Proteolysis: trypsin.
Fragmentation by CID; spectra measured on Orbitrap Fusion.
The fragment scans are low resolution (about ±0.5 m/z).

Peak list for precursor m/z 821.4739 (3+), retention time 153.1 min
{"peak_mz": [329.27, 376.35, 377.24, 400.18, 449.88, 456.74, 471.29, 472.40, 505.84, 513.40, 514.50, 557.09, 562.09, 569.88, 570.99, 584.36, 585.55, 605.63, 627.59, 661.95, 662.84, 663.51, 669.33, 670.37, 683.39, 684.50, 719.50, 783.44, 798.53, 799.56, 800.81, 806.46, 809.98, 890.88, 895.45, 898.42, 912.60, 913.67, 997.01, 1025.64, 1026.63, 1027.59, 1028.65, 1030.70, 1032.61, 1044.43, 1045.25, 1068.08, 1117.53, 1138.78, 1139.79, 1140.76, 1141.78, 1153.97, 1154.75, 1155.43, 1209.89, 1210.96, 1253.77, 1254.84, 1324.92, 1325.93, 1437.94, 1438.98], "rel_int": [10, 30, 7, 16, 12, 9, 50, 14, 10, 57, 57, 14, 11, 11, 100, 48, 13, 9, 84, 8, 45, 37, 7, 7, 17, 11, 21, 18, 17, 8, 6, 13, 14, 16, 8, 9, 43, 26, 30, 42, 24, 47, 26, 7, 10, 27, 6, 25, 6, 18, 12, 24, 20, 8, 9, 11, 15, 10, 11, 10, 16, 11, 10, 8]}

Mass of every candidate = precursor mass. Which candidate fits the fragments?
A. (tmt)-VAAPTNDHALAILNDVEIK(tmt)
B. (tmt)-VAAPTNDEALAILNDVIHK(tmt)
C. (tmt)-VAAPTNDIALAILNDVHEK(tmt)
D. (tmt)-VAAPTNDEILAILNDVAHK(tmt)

The answer is D, (tmt)-VAAPTNDEILAILNDVAHK(tmt). For the b and y ions, the match counts are 10 for A, 13 for B, 10 for C and 27 for D.

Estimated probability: 99%
Interpreted peaks: 376.35: y1, 513.40: y2, 584.36: y3, 683.39: y4, 798.53: y5, 912.60: y6, 1025.64: y7, 1138.78: y8, 569.88: y8^2, 1209.89: y9, 605.63: y9^2, 661.95: y10^2, 997.01: y16^2, 1068.08: y18^2, 329.27: b1, 471.29: b3, 669.33: b5, 898.42: b7, 1027.59: b8, 1140.76: b9, 570.99: b9^2, 1253.77: b10, 627.59: b10^2, 1324.92: b11, 662.84: b11^2, 1437.94: b12, 719.50: b12^2, 890.88: b15^2, 1044.43: b18^2, 895.45: y6-NH3, 562.09: b9-H2O^2, 783.44: b6 or y12^2, 377.24: y1 iso1, 472.40: b3 iso1, 585.55: y3 iso1, 799.56: y5 iso1, 913.67: y6 iso1, 1026.63: y7 iso1, 1028.65: b8 iso1, 1139.79: y8 iso1, 1141.78: b9 iso1, 1210.96: y9 iso1, 1254.84: b10 iso1, 1325.93: b11 iso1, 1438.98: b12 iso1